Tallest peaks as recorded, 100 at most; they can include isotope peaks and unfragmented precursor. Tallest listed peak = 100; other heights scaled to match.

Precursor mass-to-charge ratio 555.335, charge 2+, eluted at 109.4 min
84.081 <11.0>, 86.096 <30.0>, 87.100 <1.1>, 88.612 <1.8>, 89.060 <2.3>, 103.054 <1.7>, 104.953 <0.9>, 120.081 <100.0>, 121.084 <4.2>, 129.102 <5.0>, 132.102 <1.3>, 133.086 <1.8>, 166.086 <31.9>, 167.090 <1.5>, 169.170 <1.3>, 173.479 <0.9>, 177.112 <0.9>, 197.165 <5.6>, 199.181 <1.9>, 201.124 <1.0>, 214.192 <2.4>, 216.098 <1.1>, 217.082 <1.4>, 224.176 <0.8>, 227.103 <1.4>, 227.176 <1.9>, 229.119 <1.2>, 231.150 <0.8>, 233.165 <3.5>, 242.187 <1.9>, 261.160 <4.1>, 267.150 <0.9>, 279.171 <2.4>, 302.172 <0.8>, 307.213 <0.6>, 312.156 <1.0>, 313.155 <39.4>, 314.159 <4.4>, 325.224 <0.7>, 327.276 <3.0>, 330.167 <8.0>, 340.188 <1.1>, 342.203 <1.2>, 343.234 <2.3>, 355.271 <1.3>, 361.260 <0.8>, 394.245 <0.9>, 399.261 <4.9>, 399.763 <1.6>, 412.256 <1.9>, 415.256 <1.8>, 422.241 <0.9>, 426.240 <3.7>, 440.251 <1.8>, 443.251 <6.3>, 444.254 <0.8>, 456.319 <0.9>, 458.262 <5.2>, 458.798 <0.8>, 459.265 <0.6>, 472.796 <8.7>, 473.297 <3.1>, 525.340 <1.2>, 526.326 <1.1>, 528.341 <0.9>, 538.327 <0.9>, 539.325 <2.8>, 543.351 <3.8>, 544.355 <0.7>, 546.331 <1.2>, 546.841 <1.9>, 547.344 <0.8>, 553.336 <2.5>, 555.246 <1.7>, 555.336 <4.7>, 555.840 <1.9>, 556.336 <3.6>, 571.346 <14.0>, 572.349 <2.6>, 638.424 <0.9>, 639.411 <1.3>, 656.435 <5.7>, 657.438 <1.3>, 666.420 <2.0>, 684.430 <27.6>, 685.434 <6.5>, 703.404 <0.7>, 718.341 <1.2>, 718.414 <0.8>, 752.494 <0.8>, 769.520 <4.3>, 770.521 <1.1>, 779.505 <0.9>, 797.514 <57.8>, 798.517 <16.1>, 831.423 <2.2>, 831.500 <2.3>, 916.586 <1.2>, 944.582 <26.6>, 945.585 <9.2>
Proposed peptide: KITDIIIFF [99%]
PTMs: none
Calculated mass: 1108.6532 Da
Intensity explained: 88%
Backbone bonds with an ion: 7 of 8
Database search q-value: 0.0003
Measured neutral mass: 1108.655 Da
Stretches of unproven order: K1-I2
Marked peaks: imm(K-NH3) 84.081, imm(L/I) 86.096, imm(L/I) iso1 87.100, imm(F) 120.081, imm(F) iso1 121.084, y1 166.086, y1 iso1 167.090, int(II-CO) 199.181, int(DI-CO) 201.124, a2 214.192, int(TD) 217.082, b2-H2O 224.176, int(II) 227.176, int(DI) 229.119, int(IF-CO) 233.165, b2 242.187, int(IF) 261.160, int(ITD-H2O) 312.156, y2 313.155, y2 iso1 314.159, b3-H2O 325.224, int(ITD) 330.167, int(DII) 342.203, b3 343.234, b7^2 399.261, b7^2 iso1 399.763, y3 426.240, b4-H2O 440.251, int(ITDI) 443.251, int(ITDI) iso1 444.254, b4 458.262, b4 iso1 459.265, b8^2 472.796, b8^2 iso1 473.297, y4 539.325, a5 543.351, a5 iso1 544.355, precursor-H2O^2 546.331, b5-H2O 553.336, precursor^2 555.336, precursor^2 iso1 555.840, b5 571.346, b5 iso1 572.349, a6 656.435, a6 iso1 657.438, b6-H2O 666.420, b6 684.430, b6 iso1 685.434, a7 769.520, a7 iso1 770.521, b7-H2O 779.505, b7 797.514, b7 iso1 798.517, a8 916.586, b8 944.582, b8 iso1 945.585

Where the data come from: The sample material stems from Homo sapiens. Conditions of this sample: run type: fraction series; strain: SK-N-MC expressing HLA-A*02:01; material: cells; health: Ewing sarcoma; treatment: interferon gamma; dose: 100 IU/mL; time: 24 h; extract: HLA class I peptides (bb7.2 immunoprecipitation); fraction: 2. A protease was not used on the sample before the peptides were measured. Note that the data were acquired on Orbitrap Fusion with HCD fragmentation.